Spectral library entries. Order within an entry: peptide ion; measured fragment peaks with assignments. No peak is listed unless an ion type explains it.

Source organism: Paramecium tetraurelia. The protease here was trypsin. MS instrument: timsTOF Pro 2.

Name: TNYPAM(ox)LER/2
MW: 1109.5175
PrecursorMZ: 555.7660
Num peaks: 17
84.045 5 immonium E-H2O
86.097 10 immonium L/I
136.075 26 immonium Y
175.118 5 y1
188.103 3 a2
198.087 3 b2-H2O
199.070 10 b2-NH3
216.097 95 b2
366.689 13 y6++
379.159 4 b3
448.218 4 y7++
571.314 7 y5-CH4SO
635.312 24 y5
668.370 87 y6-CH4SO
732.368 100 y6
831.431 20 y7-CH4SO
895.427 17 y7
Posterior probability: 0.95

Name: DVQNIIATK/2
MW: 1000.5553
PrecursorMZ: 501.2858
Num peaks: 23
72.081 17 immonium V
84.045 10 immonium Q-NH3
84.082 9 immonium K-NH3
86.097 47 immonium L/I
88.040 9 a1
101.071 18 immonium Q
129.102 13 y1-H2O
130.087 4 y1-NH3
147.113 21 y1
187.108 100 a2
200.140 3 internal VQ-CO
215.102 17 b2
228.135 5 internal VQ
243.110 4 internal QN
248.160 11 y2
319.198 27 y3
341.217 4 internal NII
385.235 3 y7-H2O++
432.281 20 y4
545.364 5 y5
659.411 23 y6
770.440 9 y7-NH3
787.469 29 y7
Posterior probability: 0.99

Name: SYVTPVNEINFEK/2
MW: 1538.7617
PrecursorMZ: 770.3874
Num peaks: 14
136.075 8 immonium Y
147.112 4 y1
201.122 18 internal VT
223.107 80 a2
251.101 72 b2
350.169 20 b3
451.214 6 b4
537.265 24 y4
545.281 8 y9++
650.345 8 y5
667.333 6 internal PVNEIN
779.388 7 y6
893.431 15 y7
1089.550 100 y9
Posterior probability: 0.99